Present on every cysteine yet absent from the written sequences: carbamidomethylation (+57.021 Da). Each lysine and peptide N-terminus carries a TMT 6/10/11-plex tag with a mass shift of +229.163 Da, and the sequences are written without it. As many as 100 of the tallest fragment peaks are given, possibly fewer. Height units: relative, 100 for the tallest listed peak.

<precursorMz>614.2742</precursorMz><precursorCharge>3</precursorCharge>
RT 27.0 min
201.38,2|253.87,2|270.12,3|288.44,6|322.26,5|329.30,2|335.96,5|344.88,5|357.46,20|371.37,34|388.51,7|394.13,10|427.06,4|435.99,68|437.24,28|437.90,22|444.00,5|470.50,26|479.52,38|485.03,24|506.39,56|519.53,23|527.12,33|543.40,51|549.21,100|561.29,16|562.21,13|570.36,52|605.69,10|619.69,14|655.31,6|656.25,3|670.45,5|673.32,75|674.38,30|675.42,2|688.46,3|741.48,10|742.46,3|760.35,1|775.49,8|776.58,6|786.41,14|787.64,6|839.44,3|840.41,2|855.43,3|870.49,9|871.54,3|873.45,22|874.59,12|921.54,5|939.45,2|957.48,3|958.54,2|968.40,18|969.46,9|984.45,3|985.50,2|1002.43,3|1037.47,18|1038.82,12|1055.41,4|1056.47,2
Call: VS[Phospho]QGSAESLS[Phospho]PSFR
Est. probability: 70%
Could also be: VSQGS[Phospho]AESLS[Phospho]PSFR (30%)
Protein's organism: Homo sapiens
Fragment assignments under the best match: 673.32: y5; 435.99: b7-H3PO4++; 506.39: y4; 479.52: b8-H3PO4++; 674.38: y5 iso1; 485.03: b7++; 519.53: b8-H2O++; 873.45: y7; 1037.47: b8-H2O; 968.40: b7; 786.41: y6; 619.69: b10-H3PO4++; 874.59: y7 iso1; 741.48: b6-H3PO4; 870.49: b7-H3PO4; 969.46: b7 iso1; 775.49: y7-H3PO4; 288.44: y5-H3PO4++; 655.31: y5-H2O; 670.45: b5-H3PO4; 344.88: y6-H3PO4++; 322.26: y2; 742.46: b6-H3PO4 iso1; 984.45: y8-H2O; 839.44: b6; 871.54: b7-H3PO4 iso1; 688.46: y6-H3PO4; 1002.43: y8; 957.48: b8-H3PO4; 855.43: y7-H2O; 329.30: b1; 253.87: y4++; 958.54: b8-H3PO4 iso1; 840.41: b6 iso1

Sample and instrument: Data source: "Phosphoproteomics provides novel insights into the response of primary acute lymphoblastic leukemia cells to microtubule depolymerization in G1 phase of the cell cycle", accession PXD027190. Organism: Homo sapiens. Sample conditions: strain: ALL-5 primary acute lymphoblastic leukemia cells; material: cells (G1 phase, elutriated); health: acute lymphoblastic leukemia; medium: Iscove's Modified Dulbecco's Medium with supplements; extract: phosphopeptide enriched (TiO2 and Fe-NTA). Digestion: trypsin. Analysis was carried out on Orbitrap Fusion Lumos. Fragment m/z values are accurate only to about 0.5.